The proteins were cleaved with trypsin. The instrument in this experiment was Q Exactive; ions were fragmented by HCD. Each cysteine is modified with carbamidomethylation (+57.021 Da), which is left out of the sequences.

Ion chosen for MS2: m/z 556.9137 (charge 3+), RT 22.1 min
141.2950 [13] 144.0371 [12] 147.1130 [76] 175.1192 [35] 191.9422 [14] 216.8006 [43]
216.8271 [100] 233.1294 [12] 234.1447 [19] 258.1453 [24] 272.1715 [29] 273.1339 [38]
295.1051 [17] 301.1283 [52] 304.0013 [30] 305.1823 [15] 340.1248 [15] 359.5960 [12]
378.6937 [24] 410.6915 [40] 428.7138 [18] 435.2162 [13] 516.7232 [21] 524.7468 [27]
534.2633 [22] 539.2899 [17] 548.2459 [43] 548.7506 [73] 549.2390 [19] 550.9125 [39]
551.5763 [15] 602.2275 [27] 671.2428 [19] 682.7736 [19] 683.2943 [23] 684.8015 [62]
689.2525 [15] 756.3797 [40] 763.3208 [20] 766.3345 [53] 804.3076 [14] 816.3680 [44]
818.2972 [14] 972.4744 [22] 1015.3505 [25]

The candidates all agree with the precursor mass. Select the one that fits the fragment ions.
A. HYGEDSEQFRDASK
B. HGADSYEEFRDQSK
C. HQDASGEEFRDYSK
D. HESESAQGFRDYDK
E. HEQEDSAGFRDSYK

A, which is HYGEDSEQFRDASK. b and y ions that find a matching peak: 11 for A, 3 for B, 3 for C, 2 for D and 2 for E.

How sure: confident, 99%
What each peak is: 147.1130 y1, 234.1447 y2, 273.1339 a2, 301.1283 b2, 305.1823 y3, 534.2633 y9++, 550.9125 prec-H2O+++, 602.2275 b5, 671.2428 b6-H2O, 682.7736 b11++, 684.8015 y12++, 689.2525 b6, 766.3345 y13++, 818.2972 b7